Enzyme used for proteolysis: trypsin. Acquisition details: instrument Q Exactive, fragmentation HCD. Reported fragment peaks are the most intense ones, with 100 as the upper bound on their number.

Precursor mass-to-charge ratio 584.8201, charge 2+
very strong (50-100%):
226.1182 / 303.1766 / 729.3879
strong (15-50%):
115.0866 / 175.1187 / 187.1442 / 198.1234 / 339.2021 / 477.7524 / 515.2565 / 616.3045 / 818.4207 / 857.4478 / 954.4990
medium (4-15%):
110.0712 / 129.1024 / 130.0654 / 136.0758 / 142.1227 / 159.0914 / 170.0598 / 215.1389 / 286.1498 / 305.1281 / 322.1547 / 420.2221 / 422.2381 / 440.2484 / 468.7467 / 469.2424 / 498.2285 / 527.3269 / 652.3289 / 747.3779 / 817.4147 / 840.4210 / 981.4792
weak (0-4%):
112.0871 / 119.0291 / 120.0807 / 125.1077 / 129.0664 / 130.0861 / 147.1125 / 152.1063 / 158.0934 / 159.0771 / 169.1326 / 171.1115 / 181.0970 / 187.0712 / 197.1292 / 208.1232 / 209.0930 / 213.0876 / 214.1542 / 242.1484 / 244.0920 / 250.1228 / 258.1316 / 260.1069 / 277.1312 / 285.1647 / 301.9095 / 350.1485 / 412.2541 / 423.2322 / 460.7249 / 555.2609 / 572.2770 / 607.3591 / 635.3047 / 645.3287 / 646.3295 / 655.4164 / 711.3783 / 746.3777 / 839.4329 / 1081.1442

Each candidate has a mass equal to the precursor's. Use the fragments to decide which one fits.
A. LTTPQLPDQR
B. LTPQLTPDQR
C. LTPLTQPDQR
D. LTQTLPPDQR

B; LTPQLTPDQR.

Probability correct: 0.99
Explained peaks: 112.0871 [R-NH3 immonium] | 158.0934 [y1-NH3] | 175.1187 [y1] | 187.1442 [a2] | 197.1292 [b2-H2O] | 198.1234 [int. PQ-CO] | 213.0876 [int. PD] | 214.1542 [int. QL-CO] | 215.1389 [b2] | 226.1182 [int. PQ] | 242.1484 [int. QL] | 244.0920 [int. DQ] | 285.1647 [y2-H2O] | 286.1498 [y2-NH3] | 303.1766 [y2] | 339.2021 [int. PQL] | 412.2541 [a4] | 420.2221 [y7-H2O²⁺] | 422.2381 [b4-H2O] | 440.2484 [b4] | 468.7467 [y8-H2O²⁺] | 469.2424 [y8-NH3²⁺] | 477.7524 [y8²⁺] | 498.2285 [y4-NH3] | 515.2565 [y4] | 616.3045 [y5] | 652.3289 [int. PQLTPD] | 711.3783 [y6-H2O] | 729.3879 [y6] | 839.4329 [y7-H2O] | 840.4210 [y7-NH3] | 857.4478 [y7] | 954.4990 [y8]